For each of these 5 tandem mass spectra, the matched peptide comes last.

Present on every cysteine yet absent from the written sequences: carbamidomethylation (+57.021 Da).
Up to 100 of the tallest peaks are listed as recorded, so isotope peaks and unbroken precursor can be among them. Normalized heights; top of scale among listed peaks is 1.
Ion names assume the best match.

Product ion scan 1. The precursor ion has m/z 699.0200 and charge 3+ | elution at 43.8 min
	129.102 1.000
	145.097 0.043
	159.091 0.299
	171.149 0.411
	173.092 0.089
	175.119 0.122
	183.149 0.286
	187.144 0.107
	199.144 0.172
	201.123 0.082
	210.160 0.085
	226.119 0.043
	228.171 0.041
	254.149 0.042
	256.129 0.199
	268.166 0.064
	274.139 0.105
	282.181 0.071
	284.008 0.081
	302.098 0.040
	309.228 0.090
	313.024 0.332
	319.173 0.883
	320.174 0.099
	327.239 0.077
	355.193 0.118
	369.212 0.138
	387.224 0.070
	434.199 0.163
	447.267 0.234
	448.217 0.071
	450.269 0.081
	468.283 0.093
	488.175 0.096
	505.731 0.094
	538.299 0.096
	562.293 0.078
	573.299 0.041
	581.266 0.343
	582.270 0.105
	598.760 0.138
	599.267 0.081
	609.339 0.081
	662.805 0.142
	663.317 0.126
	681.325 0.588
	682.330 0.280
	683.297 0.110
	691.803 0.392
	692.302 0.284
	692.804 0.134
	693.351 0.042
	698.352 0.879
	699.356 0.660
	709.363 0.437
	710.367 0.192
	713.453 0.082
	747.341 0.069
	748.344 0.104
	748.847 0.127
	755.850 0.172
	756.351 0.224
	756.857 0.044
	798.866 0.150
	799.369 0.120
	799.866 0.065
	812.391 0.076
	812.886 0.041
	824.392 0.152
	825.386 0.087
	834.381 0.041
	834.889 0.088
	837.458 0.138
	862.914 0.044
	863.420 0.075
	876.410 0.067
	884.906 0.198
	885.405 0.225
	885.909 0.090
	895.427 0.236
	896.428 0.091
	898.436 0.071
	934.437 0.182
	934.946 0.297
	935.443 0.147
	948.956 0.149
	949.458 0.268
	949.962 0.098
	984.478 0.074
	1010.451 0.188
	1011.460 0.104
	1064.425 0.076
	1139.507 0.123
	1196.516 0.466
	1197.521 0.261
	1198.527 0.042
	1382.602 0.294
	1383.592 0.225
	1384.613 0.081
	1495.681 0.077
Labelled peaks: 175.119: y1, 319.173: y3, 434.199: y4, 581.266: y5, 709.363: y6, 824.392: y7, 895.427: y8, 448.217: y8++, 1010.451: y9, 505.731: y9++, 1139.507: y10, 1196.516: y11, 598.760: y11++, 1382.602: y12, 691.803: y12++, 1495.681: y13, 748.344: y13++, 798.866: y14++, 834.381: y15++, 884.906: y16++, 934.437: y17++, 228.171: b2, 327.239: b3, 713.453: b7, 450.269: b8++, 683.297: y12-NH3++, 210.160: b2-H2O, 309.228: b3-H2O, 693.351: prec-NH3+++, 145.097: internal TA-CO, 171.149: internal VV-CO, 173.092: internal TA, 199.144: internal VV, 201.123: internal VT, 256.129: internal TAT-H2O, 274.139: internal TAT, 302.098: internal GED, 387.224: internal TATL, 488.175: internal WGED, 159.091: Imm-W, 320.174: y3 isotope, 582.270: y5 isotope, 599.267: y11++ isotope, 692.302: y12++ isotope, 692.804: y12++ 2nd isotope, 710.367: y6 isotope, 748.847: y13++ isotope, 799.369: y14++ isotope, 799.866: y14++ 2nd isotope, 885.405: y16++ isotope, 885.909: y16++ 2nd isotope, 896.428: y8 isotope, 934.946: y17++ isotope, 935.443: y17++ 2nd isotope, 1011.460: y9 isotope, 1197.521: y11 isotope, 1198.527: y11 2nd isotope
Proposed peptide: KVVTATLWGEDADKFDGSR, probability 0.99
Stretches of unproven order: K1-V2, G17-S18

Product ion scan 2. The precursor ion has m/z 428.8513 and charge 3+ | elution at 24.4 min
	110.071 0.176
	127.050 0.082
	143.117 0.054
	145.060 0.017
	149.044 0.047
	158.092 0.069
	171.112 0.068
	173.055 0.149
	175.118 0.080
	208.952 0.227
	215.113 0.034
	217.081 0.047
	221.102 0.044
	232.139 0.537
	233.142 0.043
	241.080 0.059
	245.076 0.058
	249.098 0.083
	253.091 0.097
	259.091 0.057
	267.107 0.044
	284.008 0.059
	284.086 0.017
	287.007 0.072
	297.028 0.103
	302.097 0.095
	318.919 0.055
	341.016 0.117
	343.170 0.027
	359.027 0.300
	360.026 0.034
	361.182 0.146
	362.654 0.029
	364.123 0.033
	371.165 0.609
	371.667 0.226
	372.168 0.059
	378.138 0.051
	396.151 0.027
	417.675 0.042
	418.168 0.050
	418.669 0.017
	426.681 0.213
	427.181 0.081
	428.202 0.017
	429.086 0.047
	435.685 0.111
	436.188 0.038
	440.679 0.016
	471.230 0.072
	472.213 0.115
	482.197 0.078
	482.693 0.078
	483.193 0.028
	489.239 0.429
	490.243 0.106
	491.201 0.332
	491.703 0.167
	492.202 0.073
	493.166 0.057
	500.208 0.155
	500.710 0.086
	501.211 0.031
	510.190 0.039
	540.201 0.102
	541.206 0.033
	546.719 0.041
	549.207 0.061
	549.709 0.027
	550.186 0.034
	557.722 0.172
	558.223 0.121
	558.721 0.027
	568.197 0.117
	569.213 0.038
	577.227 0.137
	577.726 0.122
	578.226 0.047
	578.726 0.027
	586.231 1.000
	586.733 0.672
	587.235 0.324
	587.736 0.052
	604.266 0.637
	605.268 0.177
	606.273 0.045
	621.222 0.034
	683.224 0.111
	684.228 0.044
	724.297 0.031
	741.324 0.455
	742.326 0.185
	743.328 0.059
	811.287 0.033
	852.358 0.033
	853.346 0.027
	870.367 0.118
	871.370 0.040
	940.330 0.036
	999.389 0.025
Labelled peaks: 175.118: y1, 232.139: y2, 361.182: y3, 489.239: y4, 604.266: y5, 741.324: y6, 371.165: y6++, 870.367: y7, 435.685: y7++, 500.208: y8++, 557.722: y9++, 586.231: y10++, 171.112: b2, 158.092: y1-NH3, 215.113: y2-NH3, 343.170: y3-H2O, 471.230: y4-H2O, 472.213: y4-NH3, 724.297: y6-NH3, 362.654: y6-NH3++, 852.358: y7-H2O, 853.346: y7-NH3, 426.681: y7-H2O++, 491.201: y8-H2O++, 549.207: y9-NH3++, 577.227: y10-H2O++, 143.117: a2, 145.060: internal GD-CO, 173.055: internal GD, 217.081: internal DE-CO, 241.080: internal EE-H2O, 245.076: internal DE, 249.098: internal EH-H2O, 253.091: internal HD, 259.091: internal EE, 267.107: internal EH, 284.086: internal GDE-H2O, 302.097: internal GDE, 378.138: internal EEH-H2O, 396.151: internal EEH, 510.190: internal EHDQ, 110.071: Imm-H, 233.142: y2 isotope, 371.667: y6++ isotope, 372.168: y6++ 2nd isotope, 427.181: y7-H2O++ isotope, 436.188: y7++ isotope, 490.243: y4 isotope, 491.703: y8-H2O++ isotope, 492.202: y8-H2O++ 2nd isotope, 500.710: y8++ isotope, 501.211: y8++ 2nd isotope, 549.709: y9-NH3++ isotope, 558.223: y9++ isotope, 558.721: y9++ 2nd isotope, 577.726: y10-H2O++ isotope, 578.226: y10-H2O++ 2nd isotope, 578.726: y10-H2O++ 3rd isotope, 586.733: y10++ isotope, 587.235: y10++ 2nd isotope, 587.736: y10++ 3rd isotope, 605.268: y5 isotope, 606.273: y5 2nd isotope, 742.326: y6 isotope, 743.328: y6 2nd isotope, 871.370: y7 isotope
Proposed peptide: IGDEEHDQEGR, probability 0.99
Stretches of unproven order: none

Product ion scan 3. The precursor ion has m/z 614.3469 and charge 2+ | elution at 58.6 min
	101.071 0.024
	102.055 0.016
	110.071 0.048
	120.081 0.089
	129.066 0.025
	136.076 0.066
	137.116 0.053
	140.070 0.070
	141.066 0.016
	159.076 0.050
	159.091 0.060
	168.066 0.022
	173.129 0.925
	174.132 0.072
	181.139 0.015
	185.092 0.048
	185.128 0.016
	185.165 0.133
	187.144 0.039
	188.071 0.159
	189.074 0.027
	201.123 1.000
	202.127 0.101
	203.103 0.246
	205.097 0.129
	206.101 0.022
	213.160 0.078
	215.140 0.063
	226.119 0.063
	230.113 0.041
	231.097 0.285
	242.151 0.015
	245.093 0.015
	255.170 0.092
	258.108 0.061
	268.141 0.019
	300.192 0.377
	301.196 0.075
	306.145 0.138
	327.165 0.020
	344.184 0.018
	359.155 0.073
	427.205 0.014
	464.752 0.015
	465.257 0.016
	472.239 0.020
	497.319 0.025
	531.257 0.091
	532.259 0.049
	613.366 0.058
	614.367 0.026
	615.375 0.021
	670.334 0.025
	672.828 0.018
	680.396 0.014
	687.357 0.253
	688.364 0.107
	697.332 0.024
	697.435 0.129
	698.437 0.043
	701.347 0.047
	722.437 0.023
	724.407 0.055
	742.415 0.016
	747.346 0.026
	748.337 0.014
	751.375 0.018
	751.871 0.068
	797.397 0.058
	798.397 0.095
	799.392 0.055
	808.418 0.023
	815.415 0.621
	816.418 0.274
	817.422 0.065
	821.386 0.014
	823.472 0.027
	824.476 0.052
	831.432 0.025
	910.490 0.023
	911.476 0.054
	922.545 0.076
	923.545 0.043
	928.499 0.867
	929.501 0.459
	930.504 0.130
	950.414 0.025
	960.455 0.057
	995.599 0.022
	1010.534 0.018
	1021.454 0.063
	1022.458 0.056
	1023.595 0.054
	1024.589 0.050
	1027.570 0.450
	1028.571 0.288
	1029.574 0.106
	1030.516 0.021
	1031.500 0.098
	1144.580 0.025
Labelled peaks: 205.097: y1, 306.145: y2, 531.257: y4, 687.357: y5, 344.184: y5++, 815.415: y6, 928.499: y7, 464.752: y7++, 1027.570: y8, 201.123: b2, 300.192: b3, 697.435: b6, 922.545: b8, 1023.595: b9, 670.334: y5-NH3, 798.397: y6-NH3, 910.490: y7-H2O, 911.476: y7-NH3, 1010.534: y8-NH3, 173.129: a2, 995.599: a9, 185.165: internal LV-CO, 213.160: internal LV, 226.119: internal PQ, 230.113: internal QT, 242.151: internal LQ, 327.165: internal PQT, 497.319: internal VLQR, 101.071: Imm-Q, 159.091: Imm-W, 174.132: a2 isotope, 202.127: b2 isotope, 206.101: y1 isotope, 301.196: b3 isotope, 465.257: y7++ isotope, 532.259: y4 isotope, 688.364: y5 isotope, 698.437: b6 isotope, 816.418: y6 isotope, 817.422: y6 2nd isotope, 923.545: b8 isotope, 929.501: y7 isotope, 930.504: y7 2nd isotope, 1028.571: y8 isotope, 1029.574: y8 2nd isotope
Proposed peptide: SLVLQRPQTW, probability 0.99
Stretches of unproven order: S1-L2, P7-Q8

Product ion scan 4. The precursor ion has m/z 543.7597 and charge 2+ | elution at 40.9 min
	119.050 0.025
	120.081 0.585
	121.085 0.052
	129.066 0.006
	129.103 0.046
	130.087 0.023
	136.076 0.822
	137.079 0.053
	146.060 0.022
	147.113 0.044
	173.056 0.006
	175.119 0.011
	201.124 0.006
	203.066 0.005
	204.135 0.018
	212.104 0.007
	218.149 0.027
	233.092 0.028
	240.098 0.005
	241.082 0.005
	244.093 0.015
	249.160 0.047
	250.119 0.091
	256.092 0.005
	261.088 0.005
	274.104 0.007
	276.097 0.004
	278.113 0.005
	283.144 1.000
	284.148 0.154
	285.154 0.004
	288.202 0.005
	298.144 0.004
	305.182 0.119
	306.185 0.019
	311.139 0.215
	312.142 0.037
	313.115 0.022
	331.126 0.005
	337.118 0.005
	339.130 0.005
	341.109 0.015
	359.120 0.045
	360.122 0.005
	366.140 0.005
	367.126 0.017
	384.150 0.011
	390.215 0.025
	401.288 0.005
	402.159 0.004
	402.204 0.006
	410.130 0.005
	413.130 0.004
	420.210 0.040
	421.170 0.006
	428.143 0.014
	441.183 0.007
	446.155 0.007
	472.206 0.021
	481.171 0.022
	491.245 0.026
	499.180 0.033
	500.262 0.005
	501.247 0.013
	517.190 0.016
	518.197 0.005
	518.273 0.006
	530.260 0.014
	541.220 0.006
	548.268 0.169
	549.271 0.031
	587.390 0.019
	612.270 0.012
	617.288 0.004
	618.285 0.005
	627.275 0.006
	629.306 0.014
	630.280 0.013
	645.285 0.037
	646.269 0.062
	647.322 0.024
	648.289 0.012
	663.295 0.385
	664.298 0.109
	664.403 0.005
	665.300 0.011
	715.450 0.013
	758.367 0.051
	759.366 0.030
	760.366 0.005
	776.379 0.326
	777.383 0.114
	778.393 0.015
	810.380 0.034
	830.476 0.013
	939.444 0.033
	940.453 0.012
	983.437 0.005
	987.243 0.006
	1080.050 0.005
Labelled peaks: 147.113: y1, 218.149: y2, 305.182: y3, 420.210: y4, 491.245: y5, 548.268: y6, 663.295: y7, 776.379: y8, 939.444: y9, 311.139: b2, 129.103: y1-H2O, 130.087: y1-NH3, 201.124: y2-NH3, 402.204: y4-H2O, 530.260: y6-H2O, 645.285: y7-H2O, 646.269: y7-NH3, 758.367: y8-H2O, 283.144: a2, 129.066: internal GA, 173.056: internal N[Deamidated]G, 203.066: internal DS, 244.093: internal N[Deamidated]GA, 256.092: internal ADS-H2O, 274.104: internal ADS, 331.126: internal GADS, 359.120: internal N[Deamidated]GAD, 120.081: Imm-F, 136.076: Imm-Y, 121.085: Imm-F isotope, 137.079: Imm-Y isotope, 284.148: a2 isotope, 285.154: a2 2nd isotope, 306.185: y3 isotope, 312.142: b2 isotope, 360.122: internal N[Deamidated]GAD isotope, 549.271: y6 isotope, 664.298: y7 isotope, 665.300: y7 2nd isotope, 759.366: y8-H2O isotope, 760.366: y8-H2O 2nd isotope, 777.383: y8 isotope, 778.393: y8 2nd isotope, 940.453: y9 isotope
Proposed peptide: FYLN[Deamidated]GADSAK, probability 0.99
Stretches of unproven order: none

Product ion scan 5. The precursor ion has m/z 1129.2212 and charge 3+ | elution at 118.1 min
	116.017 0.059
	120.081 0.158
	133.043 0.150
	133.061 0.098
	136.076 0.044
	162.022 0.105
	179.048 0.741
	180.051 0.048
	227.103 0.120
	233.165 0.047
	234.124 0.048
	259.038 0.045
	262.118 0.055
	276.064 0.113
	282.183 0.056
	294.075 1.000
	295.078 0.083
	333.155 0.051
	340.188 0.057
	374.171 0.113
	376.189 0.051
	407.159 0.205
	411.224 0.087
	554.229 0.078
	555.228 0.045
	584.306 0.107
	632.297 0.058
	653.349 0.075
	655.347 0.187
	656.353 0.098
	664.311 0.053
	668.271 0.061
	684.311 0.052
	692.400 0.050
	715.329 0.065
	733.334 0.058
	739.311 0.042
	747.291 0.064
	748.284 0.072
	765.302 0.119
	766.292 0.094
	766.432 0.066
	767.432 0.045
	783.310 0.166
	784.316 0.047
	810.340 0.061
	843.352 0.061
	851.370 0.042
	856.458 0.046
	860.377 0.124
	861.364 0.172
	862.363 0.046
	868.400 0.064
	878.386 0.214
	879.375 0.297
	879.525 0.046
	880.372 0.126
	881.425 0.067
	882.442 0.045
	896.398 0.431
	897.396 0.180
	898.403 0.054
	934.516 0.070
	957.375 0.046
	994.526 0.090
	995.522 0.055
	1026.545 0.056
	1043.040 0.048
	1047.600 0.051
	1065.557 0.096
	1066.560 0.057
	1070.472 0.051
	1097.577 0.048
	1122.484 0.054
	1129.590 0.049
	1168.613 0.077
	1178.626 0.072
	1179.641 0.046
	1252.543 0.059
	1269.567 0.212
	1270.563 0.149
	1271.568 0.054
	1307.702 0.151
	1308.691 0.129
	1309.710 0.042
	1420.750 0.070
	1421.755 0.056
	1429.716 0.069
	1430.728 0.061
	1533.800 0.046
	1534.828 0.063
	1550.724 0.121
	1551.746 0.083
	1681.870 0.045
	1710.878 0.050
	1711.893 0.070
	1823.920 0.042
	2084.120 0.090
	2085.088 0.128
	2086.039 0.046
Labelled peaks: 179.048: y1, 294.075: y2, 407.159: y3, 554.229: y4, 668.271: y5, 739.311: y6, 810.340: y7, 957.375: y8, 1070.472: y9, 783.310: b7, 896.398: b8, 1122.484: b10, 1269.567: b11, 1550.724: b14, 276.064: y2-H2O, 765.302: b7-H2O, 766.292: b7-NH3, 878.386: b8-H2O, 879.375: b8-NH3, 1252.543: b11-NH3, 868.400: a8, 227.103: internal PE, 234.124: internal NF-CO, 262.118: internal NF, 282.183: internal PIA, 333.155: internal ANF, 340.188: internal EIP, 374.171: internal PEF, 376.189: internal FLD, 411.224: internal IAPE, 584.306: internal PEFPI, 653.349: internal PEIALE, 655.347: internal PEFPIA, 120.081: Imm-F, 133.043: Imm-C(cam), 136.076: Imm-Y, 180.051: y1 isotope, 295.078: y2 isotope, 555.228: y4 isotope, 656.353: internal PEFPIA isotope, 784.316: b7 isotope, 880.372: b8-NH3 isotope, 897.396: b8 isotope, 898.403: b8 2nd isotope, 1270.563: b11 isotope, 1271.568: b11 2nd isotope
Proposed peptide: YTNSSTEIPEFPIAPEIALELLM[Oxidation]AANFLDC, probability 0.90
Stretches of unproven order: Y1-E7, P9-E10, P12-A14, P15-L21

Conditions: The sample derives from Homo sapiens. The fragmentation method was HCD.